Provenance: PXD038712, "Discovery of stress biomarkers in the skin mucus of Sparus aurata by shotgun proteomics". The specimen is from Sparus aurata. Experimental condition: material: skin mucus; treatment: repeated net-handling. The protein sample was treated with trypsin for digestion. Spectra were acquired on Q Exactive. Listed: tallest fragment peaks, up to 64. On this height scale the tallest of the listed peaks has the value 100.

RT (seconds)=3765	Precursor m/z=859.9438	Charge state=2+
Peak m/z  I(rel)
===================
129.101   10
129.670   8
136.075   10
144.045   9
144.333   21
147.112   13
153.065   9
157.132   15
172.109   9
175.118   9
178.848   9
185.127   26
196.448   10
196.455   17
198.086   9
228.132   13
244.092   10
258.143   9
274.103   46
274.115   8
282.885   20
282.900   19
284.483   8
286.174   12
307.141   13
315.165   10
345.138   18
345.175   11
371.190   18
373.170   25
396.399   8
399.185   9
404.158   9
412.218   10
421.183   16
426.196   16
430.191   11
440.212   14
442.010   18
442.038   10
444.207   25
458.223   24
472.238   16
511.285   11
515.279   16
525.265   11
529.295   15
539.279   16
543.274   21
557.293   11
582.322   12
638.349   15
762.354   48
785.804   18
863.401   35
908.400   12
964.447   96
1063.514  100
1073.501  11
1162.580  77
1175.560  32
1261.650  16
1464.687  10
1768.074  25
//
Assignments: 147.112 (y1), 307.141 (y2), 421.183 (y3), 762.354 (y7), 863.401 (y8), 964.447 (y9), 1063.514 (y10), 1162.580 (y11), 1261.650 (y12), 185.127 (b2), 286.174 (b3), 458.223 (b5), 557.293 (b6), 129.101 (y1-H2O), 404.158 (y3-NH3), 440.212 (b5-H2O), 539.279 (b6-H2O), 638.349 (b7-H2O), 157.132 (a2), 529.295 (a6), 228.132 (internal-NL), 274.103 (internal-TGD), 345.138 (internal-ATGD), 371.190 (internal-GDVV), 373.170 (internal-TGDV)
Top hit: IATGDVVVTTGGNLNC[+57.0215]K
Match probability: 99%
Alternative assignments: none found
Calculated mass: 1717.8669 Da
Share of listed intensity explained: 57%
Bond coverage: 11 of 16
Organism: Sparus aurata
Neutral mass: 1717.873 Da